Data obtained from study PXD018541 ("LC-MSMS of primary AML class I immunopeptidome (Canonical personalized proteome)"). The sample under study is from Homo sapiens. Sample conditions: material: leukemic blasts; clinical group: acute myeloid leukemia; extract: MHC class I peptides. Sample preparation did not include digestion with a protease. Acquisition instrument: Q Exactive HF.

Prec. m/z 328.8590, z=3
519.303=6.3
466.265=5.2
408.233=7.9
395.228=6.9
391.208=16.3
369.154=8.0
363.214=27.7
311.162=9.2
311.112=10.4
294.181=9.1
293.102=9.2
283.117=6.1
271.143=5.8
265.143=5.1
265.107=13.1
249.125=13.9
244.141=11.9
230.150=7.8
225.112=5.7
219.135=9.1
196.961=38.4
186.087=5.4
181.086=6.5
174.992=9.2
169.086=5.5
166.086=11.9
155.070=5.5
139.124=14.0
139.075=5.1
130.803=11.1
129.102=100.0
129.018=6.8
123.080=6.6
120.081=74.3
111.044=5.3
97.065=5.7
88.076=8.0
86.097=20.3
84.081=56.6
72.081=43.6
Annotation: [(120.08, "immonium F"), (84.08, "immonium K-NH3"), (363.21, "a3"), (391.21, "b3"), (244.14, "b2"), (166.09, "y1"), (294.18, "y2"), (395.23, "y3"), (519.30, "b4"), (466.27, "y4")]
Likeliest peptide: RSFKATKF (firm, 99%)
Error: -0.1 ppm; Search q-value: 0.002; Source protein: Pre-mRNA-processing-splicing factor 8 (PRPF8, Q6P2Q9); Residues: 474-481; Observed mass: 983.555 Da; Order taken from the database: R1-S2